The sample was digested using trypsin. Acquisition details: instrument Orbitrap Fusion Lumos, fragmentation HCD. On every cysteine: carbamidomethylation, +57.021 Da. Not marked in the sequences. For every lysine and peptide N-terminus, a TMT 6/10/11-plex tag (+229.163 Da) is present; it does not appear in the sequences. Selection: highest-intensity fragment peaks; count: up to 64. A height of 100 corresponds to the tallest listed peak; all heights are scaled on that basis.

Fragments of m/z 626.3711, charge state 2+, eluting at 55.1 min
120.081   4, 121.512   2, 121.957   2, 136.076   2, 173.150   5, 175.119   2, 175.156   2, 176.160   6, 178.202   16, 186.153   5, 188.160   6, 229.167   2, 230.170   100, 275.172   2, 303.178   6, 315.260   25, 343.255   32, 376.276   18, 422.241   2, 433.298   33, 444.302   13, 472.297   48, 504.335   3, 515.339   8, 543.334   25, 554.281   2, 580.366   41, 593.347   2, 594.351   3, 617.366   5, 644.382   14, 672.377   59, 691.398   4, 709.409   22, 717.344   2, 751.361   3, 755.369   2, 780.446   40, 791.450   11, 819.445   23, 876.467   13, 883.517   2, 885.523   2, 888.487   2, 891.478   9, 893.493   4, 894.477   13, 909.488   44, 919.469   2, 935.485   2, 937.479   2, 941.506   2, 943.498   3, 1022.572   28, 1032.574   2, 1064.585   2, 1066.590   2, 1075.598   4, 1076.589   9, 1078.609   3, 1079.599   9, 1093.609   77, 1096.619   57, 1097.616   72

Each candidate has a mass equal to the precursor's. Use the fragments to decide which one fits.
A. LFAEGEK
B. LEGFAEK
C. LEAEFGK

It is C, LEAEFGK. Number of matched b and y ions: 4 for A, 6 for B and 12 for C.

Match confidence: firm, 99%
What each peak is:
ion	m/z
y1	376.276
y2	433.298
y3	580.366
y4	709.409
y5	780.446
y6	909.488
b1	343.255
b2	472.297
b3	543.334
b4	672.377
b5	819.445
b6	876.467
y4-H2O	691.398
y6-H2O	891.478
a1	315.260
a2	444.302
a3	515.339
a4	644.382
a5	791.450
prec-H2O++	617.366
imm(F)	120.081
tag ion	230.170